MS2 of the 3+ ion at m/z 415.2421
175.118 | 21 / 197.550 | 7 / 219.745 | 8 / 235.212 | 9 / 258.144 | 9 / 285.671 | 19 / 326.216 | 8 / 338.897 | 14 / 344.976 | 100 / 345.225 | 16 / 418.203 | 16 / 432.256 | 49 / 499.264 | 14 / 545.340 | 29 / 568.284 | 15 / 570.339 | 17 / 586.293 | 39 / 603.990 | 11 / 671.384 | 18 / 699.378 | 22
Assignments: 175.118 = y1 +R | 345.225 = y3 +AV | 432.256 = y4 +S | 545.340 = y5 +L | 499.264 = b4 | 586.293 = b5 +S | 699.378 = b6 +I | 568.284 = b5-H2O | 671.384 = a6 | 258.144 = SAV internal
Putative peptide: [Carbamidomethyl]-RVDASILSAVR [likely]; else RVD[Carbamidomethyl]ASILSAVR [unlikely]
Neutral mass: 1242.704 Da

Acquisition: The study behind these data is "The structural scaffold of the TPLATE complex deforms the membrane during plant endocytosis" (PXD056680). Taxon: Arabidopsis thaliana. enzyme=trypsin.